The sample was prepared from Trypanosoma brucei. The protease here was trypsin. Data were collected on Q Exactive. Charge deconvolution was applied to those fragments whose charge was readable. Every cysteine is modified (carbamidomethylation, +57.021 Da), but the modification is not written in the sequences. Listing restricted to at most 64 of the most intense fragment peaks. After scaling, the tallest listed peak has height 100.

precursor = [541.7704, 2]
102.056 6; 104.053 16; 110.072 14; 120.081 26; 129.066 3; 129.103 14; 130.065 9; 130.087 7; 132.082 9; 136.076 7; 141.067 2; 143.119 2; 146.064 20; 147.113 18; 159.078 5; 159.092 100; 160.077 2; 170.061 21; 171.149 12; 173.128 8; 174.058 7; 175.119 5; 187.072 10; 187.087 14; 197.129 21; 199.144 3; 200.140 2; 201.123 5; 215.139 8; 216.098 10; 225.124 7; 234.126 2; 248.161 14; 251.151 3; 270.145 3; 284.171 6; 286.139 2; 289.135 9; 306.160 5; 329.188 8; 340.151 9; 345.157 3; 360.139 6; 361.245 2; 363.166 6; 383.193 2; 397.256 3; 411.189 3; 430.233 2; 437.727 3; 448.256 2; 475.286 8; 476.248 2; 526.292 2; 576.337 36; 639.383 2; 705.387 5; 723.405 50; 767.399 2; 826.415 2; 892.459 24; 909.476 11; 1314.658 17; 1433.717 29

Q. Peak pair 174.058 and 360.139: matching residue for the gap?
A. With a residue mass of 186.079, tryptophan (W) matches the gap of 186.081.

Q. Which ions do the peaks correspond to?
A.
y1	147.11
y2	248.16
y3	361.25
y4	475.29
y5	576.34
y6	723.41
y7	909.48
b1	174.06
b2	360.14
y1-H2O	129.10
y1-NH3	130.09
y6-H2O	705.39
y7-NH3	892.46
a1	146.06
internal IT-H2O	197.13
internal IT	215.14
internal TN	216.10
internal FTN-H2O	345.16
internal FTN	363.17
internal TNIT	430.23
internal FTNI	476.25
M immonium	104.05
F immonium	120.08
W immonium	159.09

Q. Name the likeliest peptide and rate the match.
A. (ac)-MWFTNITK
Confidence: 99%
Other candidates: none

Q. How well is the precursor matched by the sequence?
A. The error is -0.4 ppm relative to the theoretical m/z of 541.7706.

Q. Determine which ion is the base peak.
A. Identity of m/z 159.092: W immonium - the immonium ion of tryptophan.

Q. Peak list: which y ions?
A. y1, y2, y3, y4, y5, y6 and y7.

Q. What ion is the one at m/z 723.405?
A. For m/z 723.405, the assignment is y6: the last 6 residues (FTNITK), charge 1+.